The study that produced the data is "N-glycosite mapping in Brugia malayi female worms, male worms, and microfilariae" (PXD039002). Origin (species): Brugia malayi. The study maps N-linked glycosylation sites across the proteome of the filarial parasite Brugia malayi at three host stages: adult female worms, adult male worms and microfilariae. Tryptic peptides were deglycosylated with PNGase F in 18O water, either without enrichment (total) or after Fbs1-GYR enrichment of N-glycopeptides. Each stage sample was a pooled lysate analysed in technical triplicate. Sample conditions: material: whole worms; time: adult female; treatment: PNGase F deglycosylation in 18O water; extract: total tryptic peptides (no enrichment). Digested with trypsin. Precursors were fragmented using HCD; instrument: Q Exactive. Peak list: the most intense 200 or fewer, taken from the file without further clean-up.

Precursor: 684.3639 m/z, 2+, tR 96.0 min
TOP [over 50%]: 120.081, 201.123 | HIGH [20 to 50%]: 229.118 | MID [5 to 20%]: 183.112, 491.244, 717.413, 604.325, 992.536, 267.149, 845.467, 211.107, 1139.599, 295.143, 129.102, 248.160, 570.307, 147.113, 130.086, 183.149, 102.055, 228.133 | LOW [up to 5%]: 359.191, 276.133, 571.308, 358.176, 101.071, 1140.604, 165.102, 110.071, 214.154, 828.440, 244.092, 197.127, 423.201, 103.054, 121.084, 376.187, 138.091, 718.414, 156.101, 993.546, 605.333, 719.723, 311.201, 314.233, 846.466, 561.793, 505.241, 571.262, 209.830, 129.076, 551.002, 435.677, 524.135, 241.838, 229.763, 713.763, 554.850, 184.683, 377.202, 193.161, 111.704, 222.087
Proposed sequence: EVFFQLLNETK, high, 99%
Monoisotopic mass: 1366.7133 Da | Mass error: -0.0 ppm | Cleavages seen: 9 of 10 | Neutral mass: 1366.713 Da | Order not fixed by the main ion series: E1-V2
Ions assigned:
  101.071 Imm-Q
  102.055 a1
  120.081 Imm-F
  121.084 Imm-F 13C
  129.102 y1-H2O
  130.086 y1-NH3
  147.113 y1
  201.123 a2
  211.107 b2-H2O
  228.133 int. LN
  229.118 b2
  244.092 int. NE
  248.160 y2
  267.149 int. FF-CO
  276.133 int. FQ
  295.143 int. FF
  358.176 b3-H2O
  359.191 y3-H2O
  376.187 b3
  377.202 y3
  423.201 int. FFQ
  491.244 y4
  505.241 b4-H2O
  561.793 y9-NH3++
  570.307 y9++
  604.325 y5
  605.333 y5 13C
  717.413 y6
  718.414 y6 13C
  828.440 y7-NH3
  845.467 y7
  846.466 y7 13C
  992.536 y8
  993.546 y8 13C
  1139.599 y9
  1140.604 y9 13C